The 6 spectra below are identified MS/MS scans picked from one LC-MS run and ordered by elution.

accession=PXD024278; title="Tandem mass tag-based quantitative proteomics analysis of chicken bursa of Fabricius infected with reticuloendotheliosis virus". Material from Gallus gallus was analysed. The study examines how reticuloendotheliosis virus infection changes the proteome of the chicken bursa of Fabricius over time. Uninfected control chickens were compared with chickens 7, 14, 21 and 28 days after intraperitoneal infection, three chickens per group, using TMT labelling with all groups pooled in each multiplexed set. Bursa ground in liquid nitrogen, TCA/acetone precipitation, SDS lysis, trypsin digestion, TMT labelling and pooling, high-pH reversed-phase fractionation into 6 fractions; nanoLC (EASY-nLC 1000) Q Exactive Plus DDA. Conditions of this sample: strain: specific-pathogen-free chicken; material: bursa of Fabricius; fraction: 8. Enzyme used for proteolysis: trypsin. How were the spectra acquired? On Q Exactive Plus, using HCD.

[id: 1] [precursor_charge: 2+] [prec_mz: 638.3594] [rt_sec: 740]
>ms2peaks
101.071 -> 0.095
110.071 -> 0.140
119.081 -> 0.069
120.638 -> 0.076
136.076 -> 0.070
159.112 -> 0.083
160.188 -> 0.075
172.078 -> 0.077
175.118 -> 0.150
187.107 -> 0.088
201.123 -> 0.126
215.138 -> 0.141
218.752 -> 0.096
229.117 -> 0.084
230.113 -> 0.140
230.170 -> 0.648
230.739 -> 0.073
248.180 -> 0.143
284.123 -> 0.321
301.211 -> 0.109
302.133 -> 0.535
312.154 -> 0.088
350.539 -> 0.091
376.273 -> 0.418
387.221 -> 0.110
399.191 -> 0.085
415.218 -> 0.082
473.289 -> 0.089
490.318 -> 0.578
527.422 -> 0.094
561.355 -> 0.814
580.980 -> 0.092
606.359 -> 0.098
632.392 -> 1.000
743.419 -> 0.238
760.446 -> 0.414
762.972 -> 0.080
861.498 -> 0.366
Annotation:
m/z 376.273: y1
m/z 490.318: y2
m/z 561.355: y3
m/z 632.392: y4
m/z 760.446: y5
m/z 861.498: y6
m/z 187.107: b2
m/z 302.133: b3
m/z 415.218: b4
m/z 473.289: y2-NH3
m/z 743.419: y5-NH3
m/z 284.123: b3-H2O
m/z 159.112: a2
m/z 387.221: a4
m/z 201.123: int DL-CO
m/z 215.138: int LT
m/z 229.117: int DL
m/z 230.113: int TQ
m/z 101.071: Imm-Q
m/z 230.170: tag ion
Matches:
1) VSDLTQAANK[+229.1629] [99%]
Precursor mass error: +0.7 ppm

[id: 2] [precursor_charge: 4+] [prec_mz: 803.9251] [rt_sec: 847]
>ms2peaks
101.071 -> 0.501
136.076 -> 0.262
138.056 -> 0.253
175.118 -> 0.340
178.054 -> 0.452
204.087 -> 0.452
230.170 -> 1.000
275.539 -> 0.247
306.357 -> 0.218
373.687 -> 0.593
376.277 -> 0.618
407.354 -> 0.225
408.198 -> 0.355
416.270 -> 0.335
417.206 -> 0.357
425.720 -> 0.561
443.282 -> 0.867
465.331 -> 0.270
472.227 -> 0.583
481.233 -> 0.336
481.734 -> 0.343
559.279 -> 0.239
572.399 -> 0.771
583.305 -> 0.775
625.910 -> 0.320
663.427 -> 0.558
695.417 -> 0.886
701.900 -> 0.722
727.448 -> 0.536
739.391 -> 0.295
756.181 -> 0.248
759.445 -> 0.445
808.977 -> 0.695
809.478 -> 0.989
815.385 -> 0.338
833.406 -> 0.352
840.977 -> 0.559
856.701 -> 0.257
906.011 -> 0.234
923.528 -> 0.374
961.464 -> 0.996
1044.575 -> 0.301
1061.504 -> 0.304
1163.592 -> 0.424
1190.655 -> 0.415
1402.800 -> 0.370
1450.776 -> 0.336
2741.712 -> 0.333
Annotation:
m/z 376.277: y1
m/z 572.399: y3
m/z 465.331: y4 2+
m/z 695.417: y8 2+
m/z 759.445: y9 2+
m/z 840.977: y10 2+
m/z 583.305: b3
m/z 373.687: b4 2+
m/z 833.406: b5
m/z 417.206: b5 2+
m/z 961.464: b6
m/z 481.233: b6 2+
m/z 559.279: b8 2+
m/z 727.448: y9-CH4SO 2+
m/z 808.977: y10-CH4SO 2+
m/z 815.385: b5-H2O
m/z 408.198: b5-H2O 2+
m/z 472.227: b6-H2O 2+
m/z 101.071: Imm-Q
m/z 136.076: Imm-Y
m/z 230.170: tag ion
m/z 481.734: b6 2+ M+1
m/z 809.478: y10-CH4SO 2+ M+1
Matches:
1) [+229.1629]-HTDYSQVGANTQYQGQQM[+15.9949]K[+229.1629]PVK[+229.1629] picked at isotope +1 [98%]
Protein match: RNA-binding protein 33 (RBM33, A0A8V1A2D8)
Protein's organism: Gallus gallus

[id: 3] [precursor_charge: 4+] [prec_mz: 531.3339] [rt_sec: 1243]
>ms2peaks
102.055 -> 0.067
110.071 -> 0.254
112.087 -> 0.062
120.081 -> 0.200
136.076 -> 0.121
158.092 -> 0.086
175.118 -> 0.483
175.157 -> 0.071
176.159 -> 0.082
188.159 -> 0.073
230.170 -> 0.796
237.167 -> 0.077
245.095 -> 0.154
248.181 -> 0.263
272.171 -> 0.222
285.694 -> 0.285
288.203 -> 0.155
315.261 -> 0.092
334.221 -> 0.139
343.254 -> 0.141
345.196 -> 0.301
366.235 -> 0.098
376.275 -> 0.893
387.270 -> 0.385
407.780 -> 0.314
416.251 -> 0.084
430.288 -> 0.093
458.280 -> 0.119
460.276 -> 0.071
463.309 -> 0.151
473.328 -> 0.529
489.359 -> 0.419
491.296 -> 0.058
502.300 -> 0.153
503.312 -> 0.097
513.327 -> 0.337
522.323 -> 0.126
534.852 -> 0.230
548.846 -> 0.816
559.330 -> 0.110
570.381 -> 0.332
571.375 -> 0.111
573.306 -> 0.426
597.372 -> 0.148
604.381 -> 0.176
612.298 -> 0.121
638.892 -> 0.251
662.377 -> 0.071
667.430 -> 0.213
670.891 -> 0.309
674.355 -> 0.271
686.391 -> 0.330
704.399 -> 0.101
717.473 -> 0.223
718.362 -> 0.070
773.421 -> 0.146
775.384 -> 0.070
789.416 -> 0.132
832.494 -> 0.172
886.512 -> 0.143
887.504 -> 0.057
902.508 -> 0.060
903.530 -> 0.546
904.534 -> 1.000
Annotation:
m/z 376.275: y1
m/z 473.328: y2
m/z 237.167: y2 2+
m/z 570.381: y3
m/z 285.694: y3 2+
m/z 667.430: y4
m/z 334.221: y4 2+
m/z 343.254: b1
m/z 407.780: b3 2+
m/z 513.327: b5 2+
m/z 548.846: b6 2+
m/z 597.372: b7 2+
m/z 670.891: b8 2+
m/z 662.377: b8-NH3 2+
m/z 315.261: a1
m/z 230.170: tag ion
Matches:
1) [+229.1629]-LK[+229.1629]NPNAPM[+15.9949]LPPPK[+229.1629] picked at isotope +2 [90%]
Protein match: U2 snRNP-associated SURP motif-containing protein (U2SURP, A0A8V0YTU7)
Protein's organism: Gallus gallus

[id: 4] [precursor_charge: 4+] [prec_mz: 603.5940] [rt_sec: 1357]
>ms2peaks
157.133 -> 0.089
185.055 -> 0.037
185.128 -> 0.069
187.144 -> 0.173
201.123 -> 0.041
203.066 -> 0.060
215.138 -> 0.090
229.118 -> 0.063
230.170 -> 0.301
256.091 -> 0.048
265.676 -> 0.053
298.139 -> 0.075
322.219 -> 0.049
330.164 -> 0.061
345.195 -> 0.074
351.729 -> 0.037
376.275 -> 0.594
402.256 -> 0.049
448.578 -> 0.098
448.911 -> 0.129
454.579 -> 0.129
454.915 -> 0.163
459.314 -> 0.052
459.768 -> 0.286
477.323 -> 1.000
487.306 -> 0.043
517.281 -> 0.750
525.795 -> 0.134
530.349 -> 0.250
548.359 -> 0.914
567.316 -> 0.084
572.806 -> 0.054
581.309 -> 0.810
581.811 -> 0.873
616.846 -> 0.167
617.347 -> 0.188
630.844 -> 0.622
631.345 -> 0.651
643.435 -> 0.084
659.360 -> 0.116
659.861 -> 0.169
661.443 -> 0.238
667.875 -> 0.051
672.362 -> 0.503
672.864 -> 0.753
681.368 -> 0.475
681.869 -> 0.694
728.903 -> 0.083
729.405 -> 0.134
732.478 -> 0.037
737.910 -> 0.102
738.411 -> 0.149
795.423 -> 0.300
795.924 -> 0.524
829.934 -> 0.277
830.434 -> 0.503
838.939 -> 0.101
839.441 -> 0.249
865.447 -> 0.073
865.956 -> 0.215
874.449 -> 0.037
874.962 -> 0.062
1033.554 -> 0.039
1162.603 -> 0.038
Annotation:
m/z 376.275: y1
m/z 477.323: y2
m/z 548.359: y3
m/z 661.443: y4
m/z 732.478: y5
m/z 345.195: b1
m/z 351.729: b2 2+
m/z 402.256: b3 2+
m/z 459.768: b4 2+
m/z 1033.554: b5
m/z 517.281: b5 2+
m/z 581.309: b6 2+
m/z 630.844: b7 2+
m/z 681.368: b8 2+
m/z 737.910: b9 2+
m/z 795.423: b10 2+
m/z 838.939: b11 2+
m/z 874.449: b12 2+
m/z 459.314: y2-H2O
m/z 530.349: y3-H2O
m/z 265.676: y3-H2O 2+
m/z 643.435: y4-H2O
m/z 322.219: y4-H2O 2+
m/z 672.362: b8-H2O 2+
m/z 728.903: b9-H2O 2+
m/z 829.934: b11-H2O 2+
m/z 865.447: b12-H2O 2+
m/z 157.133: int AL-CO
m/z 185.055: int DS-H2O
m/z 185.128: int AL
m/z 187.144: int TI-CO
m/z 201.123: int VT
m/z 203.066: int DS
m/z 215.138: int TI
m/z 229.118: int ID
m/z 330.164: int TID
m/z 230.170: tag ion
m/z 581.811: b6 2+ M+1
m/z 631.345: b7 2+ M+1
m/z 672.864: b8-H2O 2+ M+1
m/z 681.869: b8 2+ M+1
m/z 729.405: b9-H2O 2+ M+1
m/z 738.411: b9 2+ M+1
m/z 795.924: b10 2+ M+1
m/z 830.434: b11-H2O 2+ M+1
m/z 839.441: b11 2+ M+1
m/z 865.956: b12-H2O 2+ M+1
Matches:
1) [+229.1629]-DK[+229.1629]TDDQVTIDSALATK[+229.1629] picked at isotope +3 [99%]

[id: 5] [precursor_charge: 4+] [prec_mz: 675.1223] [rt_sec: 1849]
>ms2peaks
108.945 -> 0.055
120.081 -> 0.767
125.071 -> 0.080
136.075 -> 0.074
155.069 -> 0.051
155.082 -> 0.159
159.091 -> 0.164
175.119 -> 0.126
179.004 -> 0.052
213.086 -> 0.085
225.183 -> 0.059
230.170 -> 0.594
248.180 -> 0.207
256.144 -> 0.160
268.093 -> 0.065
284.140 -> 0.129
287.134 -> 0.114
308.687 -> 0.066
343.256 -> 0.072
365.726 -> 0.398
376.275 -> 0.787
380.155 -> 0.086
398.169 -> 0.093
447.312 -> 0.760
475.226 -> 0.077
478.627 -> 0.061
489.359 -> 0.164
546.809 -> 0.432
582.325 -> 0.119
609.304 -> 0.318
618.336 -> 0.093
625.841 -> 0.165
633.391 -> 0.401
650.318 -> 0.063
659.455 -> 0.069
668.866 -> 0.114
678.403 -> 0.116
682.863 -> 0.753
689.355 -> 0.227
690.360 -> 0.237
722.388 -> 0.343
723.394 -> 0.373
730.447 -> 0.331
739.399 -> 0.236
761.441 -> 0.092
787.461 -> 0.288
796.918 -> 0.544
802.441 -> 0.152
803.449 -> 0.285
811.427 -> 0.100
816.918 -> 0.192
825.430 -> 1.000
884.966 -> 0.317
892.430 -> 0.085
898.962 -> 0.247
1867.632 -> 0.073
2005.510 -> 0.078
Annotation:
m/z 376.275: y1
m/z 447.312: y2
m/z 633.391: y3
m/z 730.447: y4
m/z 365.726: y4 2+
m/z 787.461: y5
m/z 546.809: b5 2+
m/z 582.325: b6 2+
m/z 625.841: b7 2+
m/z 682.863: b8 2+
m/z 739.399: b9 2+
m/z 796.918: b10 2+
m/z 825.430: b11 2+
m/z 898.962: b12 2+
m/z 308.687: y3-NH3 2+
m/z 816.918: b11-NH3 2+
m/z 155.082: int GP
m/z 256.144: int PW-CO
m/z 284.140: int PW
m/z 120.081: Imm-F
m/z 159.091: Imm-W
m/z 230.170: tag ion
Matches:
1) [+229.1629]-FK[+229.1629]ENDASNIDGFLGPWAK[+229.1629] picked at isotope +1 [99%]

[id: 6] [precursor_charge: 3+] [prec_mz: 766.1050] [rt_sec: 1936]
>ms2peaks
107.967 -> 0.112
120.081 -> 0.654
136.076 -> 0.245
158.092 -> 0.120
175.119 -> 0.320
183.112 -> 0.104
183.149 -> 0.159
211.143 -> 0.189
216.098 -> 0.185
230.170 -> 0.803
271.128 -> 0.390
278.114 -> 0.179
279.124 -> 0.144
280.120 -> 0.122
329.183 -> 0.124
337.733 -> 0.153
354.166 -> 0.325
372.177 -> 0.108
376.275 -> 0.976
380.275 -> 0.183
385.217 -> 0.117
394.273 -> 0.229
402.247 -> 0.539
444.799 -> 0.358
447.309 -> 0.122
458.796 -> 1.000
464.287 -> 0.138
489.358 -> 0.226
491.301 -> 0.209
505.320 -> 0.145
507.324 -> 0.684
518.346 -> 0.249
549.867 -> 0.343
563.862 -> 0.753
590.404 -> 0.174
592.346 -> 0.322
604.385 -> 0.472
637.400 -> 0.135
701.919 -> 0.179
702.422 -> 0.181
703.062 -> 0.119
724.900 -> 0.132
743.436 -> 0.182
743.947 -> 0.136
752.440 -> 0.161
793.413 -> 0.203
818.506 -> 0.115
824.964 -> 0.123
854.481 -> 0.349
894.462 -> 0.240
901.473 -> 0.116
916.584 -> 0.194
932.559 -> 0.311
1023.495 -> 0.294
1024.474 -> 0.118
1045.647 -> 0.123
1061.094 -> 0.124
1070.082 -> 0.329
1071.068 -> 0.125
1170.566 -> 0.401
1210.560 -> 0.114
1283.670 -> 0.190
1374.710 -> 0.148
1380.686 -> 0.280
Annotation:
m/z 175.119: y1
m/z 402.247: y3
m/z 793.413: y6
m/z 894.462: y7
m/z 1023.495: y8
m/z 1170.566: y9
m/z 1283.670: y10
m/z 337.733: b2 2+
m/z 394.273: b3 2+
m/z 916.584: b4
m/z 458.796: b4 2+
m/z 507.324: b5 2+
m/z 563.862: b6 2+
m/z 637.400: b7 2+
m/z 701.919: b8 2+
m/z 752.440: b9 2+
m/z 158.092: y1-NH3
m/z 385.217: y3-NH3
m/z 743.436: b9-H2O 2+
m/z 824.964: b10-H2O 2+
m/z 183.149: int PL-CO
m/z 211.143: int PL
m/z 120.081: Imm-F
m/z 136.076: Imm-Y
m/z 230.170: tag ion
m/z 702.422: b8 2+ M+1
Matches:
1) [+229.1629]-K[+229.1629]SLEPLFETYIN[+0.9840]NLR [98%]
Precursor mass error: +2.2 ppm
Protein match: Type II alpha-keratin IIA (KRT5, Q6PVZ5)
Protein's organism: Gallus gallus